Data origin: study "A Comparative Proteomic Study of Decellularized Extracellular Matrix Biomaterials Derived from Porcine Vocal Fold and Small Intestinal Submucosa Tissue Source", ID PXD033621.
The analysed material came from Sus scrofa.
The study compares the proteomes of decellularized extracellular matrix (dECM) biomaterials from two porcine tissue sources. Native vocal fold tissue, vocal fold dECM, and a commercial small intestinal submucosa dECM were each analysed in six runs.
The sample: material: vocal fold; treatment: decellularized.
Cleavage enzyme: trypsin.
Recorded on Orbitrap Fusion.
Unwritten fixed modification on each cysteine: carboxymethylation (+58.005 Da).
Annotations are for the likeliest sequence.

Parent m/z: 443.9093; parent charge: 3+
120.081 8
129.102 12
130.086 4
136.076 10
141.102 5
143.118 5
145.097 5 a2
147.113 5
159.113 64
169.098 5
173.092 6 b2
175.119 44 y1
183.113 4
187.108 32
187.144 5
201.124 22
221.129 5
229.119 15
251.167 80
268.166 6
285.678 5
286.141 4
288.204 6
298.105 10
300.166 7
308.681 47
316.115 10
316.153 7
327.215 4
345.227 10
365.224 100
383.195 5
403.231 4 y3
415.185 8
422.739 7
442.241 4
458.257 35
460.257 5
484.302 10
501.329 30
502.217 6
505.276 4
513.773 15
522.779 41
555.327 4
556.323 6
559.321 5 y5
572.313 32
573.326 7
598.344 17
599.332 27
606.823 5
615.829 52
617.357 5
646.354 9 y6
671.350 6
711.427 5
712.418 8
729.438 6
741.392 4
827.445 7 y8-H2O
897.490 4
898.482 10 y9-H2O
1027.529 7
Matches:
1. TAAAVAAQSGVLDR, 90%
Mods: none | Formula: C55H96N18O20 | Theoretical neutral mass: 1328.7048 Da | Mass error: +0.9 ppm | Backbone bonds with an ion: 5 of 13 | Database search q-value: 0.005 | Observed mass: 1328.706 Da | Residues the ladder does not order: T1-A2, A3-Q8, G10-V11, L12-D13